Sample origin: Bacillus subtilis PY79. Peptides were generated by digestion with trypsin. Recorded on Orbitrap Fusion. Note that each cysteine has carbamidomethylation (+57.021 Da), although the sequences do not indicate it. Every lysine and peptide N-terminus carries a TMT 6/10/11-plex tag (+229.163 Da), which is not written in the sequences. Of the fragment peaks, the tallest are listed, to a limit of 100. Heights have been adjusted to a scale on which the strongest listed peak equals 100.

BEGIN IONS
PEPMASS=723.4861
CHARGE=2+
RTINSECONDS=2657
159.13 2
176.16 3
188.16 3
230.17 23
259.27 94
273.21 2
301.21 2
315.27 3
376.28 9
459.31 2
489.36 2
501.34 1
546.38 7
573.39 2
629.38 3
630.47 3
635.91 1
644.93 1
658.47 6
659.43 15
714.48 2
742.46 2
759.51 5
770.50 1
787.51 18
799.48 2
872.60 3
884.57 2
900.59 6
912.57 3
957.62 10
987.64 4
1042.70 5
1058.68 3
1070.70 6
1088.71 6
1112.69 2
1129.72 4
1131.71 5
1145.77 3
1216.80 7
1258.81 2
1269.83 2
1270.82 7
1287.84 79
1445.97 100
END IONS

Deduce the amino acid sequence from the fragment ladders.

Precursor m/z 723.4861 at 2+ works out to 1444.958 Da neutral mass.

Series: y; read from: C-terminus; start: water plus a proton (19.018):
y1 376.28: +357.26 = K(+229.16)
y2 489.36: +113.08 = L/I
y3 546.38: +57.02 = G
y ion 1145.77: +599.39 = unidentified residues
Step from the last y ion to MH+: 300.19 = A with the terminal +229.16

b ladder, read from the N-terminal end, beginning with a proton (1.007):
b1 301.21: +300.20 = A with the terminal +229.16
b2 658.47: +357.26 = K(+229.16)
b3 787.51: +129.04 = E
b4 900.59: +113.08 = L/I
b5 957.62: +57.03 = G
b6 1070.70: +113.08 = L/I
Between the last b ion and the whole peptide (MH+ - H2O): 357.25 = K(+229.16)

The matching peptide is AKELGLK; 1444.959 Da is its calculated mass. Note that the steps do not separate L from I.

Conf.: almost certain
Assignments:
| m/z | ion |
|---|---|
| 230.17 | whole tag |
| 273.21 | a1 |
| 301.21 | b1 |
| 376.28 | y1 |
| 489.36 | y2 |
| 546.38 | y3 |
| 573.39 | y6++ |
| 630.47 | a2 |
| 658.47 | b2 |
| 714.48 | precursor-H2O++ |
| 759.51 | a3 |
| 770.50 | y5-H2O |
| 787.51 | b3 |
| 872.60 | a4 |
| 900.59 | b4 |
| 957.62 | b5 |
| 1042.70 | a6 |
| 1070.70 | b6 |
| 1145.77 | y6 |
| 1445.97 | precursor |